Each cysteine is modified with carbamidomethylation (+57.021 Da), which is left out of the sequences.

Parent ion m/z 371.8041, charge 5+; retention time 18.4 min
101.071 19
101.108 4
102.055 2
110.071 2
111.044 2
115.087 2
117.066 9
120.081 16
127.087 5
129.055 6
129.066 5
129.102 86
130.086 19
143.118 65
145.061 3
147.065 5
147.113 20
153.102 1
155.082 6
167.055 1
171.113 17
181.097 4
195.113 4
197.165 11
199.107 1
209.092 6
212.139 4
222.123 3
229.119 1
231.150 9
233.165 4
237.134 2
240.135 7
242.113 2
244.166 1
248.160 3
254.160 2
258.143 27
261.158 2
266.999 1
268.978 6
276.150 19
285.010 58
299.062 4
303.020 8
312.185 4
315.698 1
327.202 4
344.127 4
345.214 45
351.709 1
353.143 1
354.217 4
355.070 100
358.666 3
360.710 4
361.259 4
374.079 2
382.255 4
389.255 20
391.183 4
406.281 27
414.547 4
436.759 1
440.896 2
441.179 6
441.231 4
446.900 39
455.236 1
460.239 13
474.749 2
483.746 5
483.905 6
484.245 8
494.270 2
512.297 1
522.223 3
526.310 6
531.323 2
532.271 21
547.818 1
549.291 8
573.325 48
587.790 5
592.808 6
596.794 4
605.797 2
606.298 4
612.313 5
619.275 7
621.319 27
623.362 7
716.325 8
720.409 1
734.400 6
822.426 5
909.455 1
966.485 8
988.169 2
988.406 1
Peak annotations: y1 = 147.113 | y3 = 391.183 | y4 = 522.223 | y5 = 619.275 | y6 = 716.325 | y6++ = 358.666 | y9++ = 549.291 | y10++ = 592.808 | y11++ = 621.319 | y11+++ = 414.547 | y12+++ = 446.900 | b3 = 389.255 | y1-H2O = 129.102 | y1-NH3 = 130.086 | y2-H2O = 258.143 | y11-H2O++ = 612.313 | a1 = 101.108 | a3 = 361.259 | internal-PGS = 242.113 | internal-PMD = 344.127 | internal-PRK = 382.255 | internal-PPMD = 441.179 | internal-PGSPRK = 623.362 | imm(Q) = 101.071 | imm(E) = 102.055 | imm(F) = 120.081
Likeliest peptide: KFLQPGSPRKPPMDEK - 0.99
PTMs: none
Molecular formula: C83H135N23O23S
Intensity explained: 35%
Cleavages seen: 10 of 15
Precursor neutral mass: 1853.984 Da
Order taken from the database: K1-L3, P8-K10, D14-E15

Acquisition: Species: Homo sapiens. The sample: method: Q Exactive, LC-MS/MS. Proteins were cut into peptides with trypsin. Spectra were acquired by HCD fragmentation.